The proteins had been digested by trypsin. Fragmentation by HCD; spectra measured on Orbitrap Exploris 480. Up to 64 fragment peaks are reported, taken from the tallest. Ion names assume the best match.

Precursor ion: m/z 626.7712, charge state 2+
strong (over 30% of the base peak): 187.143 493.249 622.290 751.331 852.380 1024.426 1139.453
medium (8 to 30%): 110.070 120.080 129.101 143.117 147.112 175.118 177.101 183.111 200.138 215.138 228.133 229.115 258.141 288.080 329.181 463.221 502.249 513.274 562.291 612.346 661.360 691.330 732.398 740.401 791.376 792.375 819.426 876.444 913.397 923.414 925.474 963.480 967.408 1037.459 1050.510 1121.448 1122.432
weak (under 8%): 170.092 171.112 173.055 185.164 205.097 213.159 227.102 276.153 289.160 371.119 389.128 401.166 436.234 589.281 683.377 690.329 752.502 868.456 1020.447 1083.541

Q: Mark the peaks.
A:
120.080  imm F
173.055  int. N[Deamidated]G
175.118  y1
177.101  int. GF-CO
205.097  int. GF
229.115  b2
258.141  a3
288.080  int. N[Deamidated]GD
289.160  y2
389.128  int. N[Deamidated]GDT
401.166  b4
493.249  y4
622.290  y5
751.331  y6
852.380  y7
967.408  y8
1024.426  y9
1121.448  y10-H2O
1122.432  y10-NH3
1139.453  y10

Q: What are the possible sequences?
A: LN[Deamidated]GDTEEGFNR
Confidence: 0.99
Also possible: n/a

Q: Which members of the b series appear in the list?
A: b2 and b4.